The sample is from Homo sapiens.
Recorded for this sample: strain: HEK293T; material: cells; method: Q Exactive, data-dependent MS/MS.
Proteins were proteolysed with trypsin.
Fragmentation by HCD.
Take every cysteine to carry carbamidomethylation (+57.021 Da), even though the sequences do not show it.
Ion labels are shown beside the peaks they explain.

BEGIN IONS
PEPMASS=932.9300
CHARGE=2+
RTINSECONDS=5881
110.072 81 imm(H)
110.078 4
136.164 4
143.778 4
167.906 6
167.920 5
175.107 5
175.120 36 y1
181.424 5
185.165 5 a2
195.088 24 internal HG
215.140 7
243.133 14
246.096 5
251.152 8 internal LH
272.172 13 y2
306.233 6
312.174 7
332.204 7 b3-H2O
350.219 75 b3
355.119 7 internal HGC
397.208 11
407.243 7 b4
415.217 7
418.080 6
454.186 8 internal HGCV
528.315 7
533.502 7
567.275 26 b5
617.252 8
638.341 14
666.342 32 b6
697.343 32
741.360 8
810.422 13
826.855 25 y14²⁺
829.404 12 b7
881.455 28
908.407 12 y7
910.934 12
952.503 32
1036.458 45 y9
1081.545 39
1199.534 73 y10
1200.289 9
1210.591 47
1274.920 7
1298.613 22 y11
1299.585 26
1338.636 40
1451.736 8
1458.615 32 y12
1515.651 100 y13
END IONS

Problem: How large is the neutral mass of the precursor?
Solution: 1863.845 Da, calculated as (m/z − 1.00728) × 2.

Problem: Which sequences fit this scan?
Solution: VLHGCVYGAQCFSNPR 90%

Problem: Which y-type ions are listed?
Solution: y1, y2, y7, y9, y10, y11, y12, y13 and y14.